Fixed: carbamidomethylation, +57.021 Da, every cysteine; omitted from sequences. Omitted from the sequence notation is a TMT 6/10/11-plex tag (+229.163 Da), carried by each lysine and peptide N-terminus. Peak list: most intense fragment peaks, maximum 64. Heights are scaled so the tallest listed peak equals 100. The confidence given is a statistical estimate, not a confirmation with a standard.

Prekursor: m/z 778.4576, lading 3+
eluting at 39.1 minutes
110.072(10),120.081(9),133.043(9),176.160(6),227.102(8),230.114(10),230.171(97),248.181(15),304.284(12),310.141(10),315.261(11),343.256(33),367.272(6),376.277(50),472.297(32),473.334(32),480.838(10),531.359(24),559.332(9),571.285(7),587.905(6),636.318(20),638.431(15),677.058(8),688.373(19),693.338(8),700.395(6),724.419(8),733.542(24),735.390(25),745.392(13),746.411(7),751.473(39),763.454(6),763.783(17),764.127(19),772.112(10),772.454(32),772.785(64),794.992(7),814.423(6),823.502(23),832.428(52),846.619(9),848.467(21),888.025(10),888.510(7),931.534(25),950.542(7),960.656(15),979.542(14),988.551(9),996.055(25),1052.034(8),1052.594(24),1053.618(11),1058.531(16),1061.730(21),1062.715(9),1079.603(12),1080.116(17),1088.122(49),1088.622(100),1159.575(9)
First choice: LESEGSPETLTNLKK
Posterior probability: 99%
Molecular formula: C94[13C]12H180N21[15N]3O33; Calculated mass: 2332.3458 Da; Precursor error: +2.2 ppm; Share of listed intensity explained: 56%; Cleavages seen: 13 of 14; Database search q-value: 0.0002; Taxon: Rattus norvegicus; Precursor neutral mass: 2332.351 Da; Order not shown by the fragments: P7-E8
Explained peaks:
- 376.277: y1
- 733.542: y2
- 367.272: y2^2+
- 846.619: y3
- 960.656: y4
- 480.838: y4^2+
- 531.359: y5^2+
- 587.905: y6^2+
- 638.431: y7^2+
- 751.473: y9^2+
- 794.992: y10^2+
- 823.502: y11^2+
- 888.025: y12^2+
- 931.534: y13^2+
- 996.055: y14^2+
- 343.256: b1
- 472.297: b2
- 559.332: b3
- 688.373: b4
- 745.392: b5
- 832.428: b6
- 1058.531: b8
- 1159.575: b9
- 979.542: b14^2+
- 814.423: b6-H2O
- 315.261: a1
- 772.454: p-H2O^3+
- 772.785: p-NH3^3+
- 227.102: int(PE)
- 230.171: cleaved tag

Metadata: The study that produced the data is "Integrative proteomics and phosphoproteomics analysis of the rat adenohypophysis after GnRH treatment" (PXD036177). The sample analysed here came from Rattus norvegicus. Conditions of this sample: material: adenohypophysis; multiplexed conditions: negative control and GnRH (gonadorelin) treated. The peptides result from digestion with trypsin. Instrument: Q Exactive HF; fragmentation: HCD.